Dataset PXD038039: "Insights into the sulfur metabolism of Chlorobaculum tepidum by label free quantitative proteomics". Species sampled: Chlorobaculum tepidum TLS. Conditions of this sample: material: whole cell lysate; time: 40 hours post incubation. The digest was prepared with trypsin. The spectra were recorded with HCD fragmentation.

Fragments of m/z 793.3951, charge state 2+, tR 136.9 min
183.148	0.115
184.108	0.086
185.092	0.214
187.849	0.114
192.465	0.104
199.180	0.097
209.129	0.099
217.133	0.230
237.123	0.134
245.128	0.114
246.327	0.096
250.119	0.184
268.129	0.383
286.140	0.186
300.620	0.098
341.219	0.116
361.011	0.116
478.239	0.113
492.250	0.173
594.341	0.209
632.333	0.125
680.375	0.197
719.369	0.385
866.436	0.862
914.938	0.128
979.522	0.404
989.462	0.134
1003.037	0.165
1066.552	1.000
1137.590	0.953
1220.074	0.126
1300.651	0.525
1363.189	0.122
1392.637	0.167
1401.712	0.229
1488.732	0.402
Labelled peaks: 632.333: y5 | 719.369: y6 | 866.436: y7 | 979.522: y8 | 1066.552: y9 | 1137.590: y10 | 1300.651: y11 | 1401.712: y12 | 1488.732: y13 | 185.092: b2 | 286.140: b3 | 268.129: b3-H2O
Proposed peptide: PSTYASIFSTLQDR
Estimated probability: 99%
Mods: none; Error: -1.7 ppm; Intensity explained: 64%; Backbone bonds with an ion: 9 of 13; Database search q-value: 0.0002; Source protein: DNA topoisomerase 1 (topA, Q8KGB3); Location: 501-514; Species: Chlorobaculum tepidum; Measured neutral mass: 1584.776 Da; Stretches of unproven order: T10-R14